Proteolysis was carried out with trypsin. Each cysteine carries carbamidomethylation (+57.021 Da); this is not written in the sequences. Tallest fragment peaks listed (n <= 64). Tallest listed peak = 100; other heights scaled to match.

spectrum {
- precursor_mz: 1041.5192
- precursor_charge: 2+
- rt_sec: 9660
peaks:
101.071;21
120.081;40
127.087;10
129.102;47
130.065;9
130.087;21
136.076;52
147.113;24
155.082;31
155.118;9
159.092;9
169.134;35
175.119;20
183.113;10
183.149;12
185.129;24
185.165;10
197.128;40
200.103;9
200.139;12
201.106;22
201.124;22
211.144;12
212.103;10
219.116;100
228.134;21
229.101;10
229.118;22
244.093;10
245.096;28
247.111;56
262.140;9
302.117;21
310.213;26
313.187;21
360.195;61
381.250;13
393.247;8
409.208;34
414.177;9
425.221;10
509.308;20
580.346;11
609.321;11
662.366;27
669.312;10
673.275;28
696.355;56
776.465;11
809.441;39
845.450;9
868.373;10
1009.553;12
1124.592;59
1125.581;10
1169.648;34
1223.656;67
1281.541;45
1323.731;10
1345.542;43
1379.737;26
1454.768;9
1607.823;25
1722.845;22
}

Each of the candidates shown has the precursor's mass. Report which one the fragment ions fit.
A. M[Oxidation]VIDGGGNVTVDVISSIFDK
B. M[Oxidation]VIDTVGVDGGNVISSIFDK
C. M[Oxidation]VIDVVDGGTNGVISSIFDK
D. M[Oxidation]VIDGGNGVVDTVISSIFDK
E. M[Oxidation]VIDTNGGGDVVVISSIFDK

Answer D: M[Oxidation]VIDGGNGVVDTVISSIFDK.

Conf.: 90%
Marked peaks:
mz,ion
147.113,y1+
262.140,y2+
409.208,y3+
609.321,y5+
696.355,y6+
809.441,y7+
1009.553,y9+
1124.592,y10+
1223.656,y11+
1379.737,y13+
1607.823,y16+
1722.845,y17+
247.111,b2+
360.195,b3+
129.102,y1-H2O+
130.087,y1-NH3+
183.113,b2-CH4SO+
229.101,b2-H2O+
219.116,a2+
201.124,int. TV
229.118,int. ID
120.081,Imm-F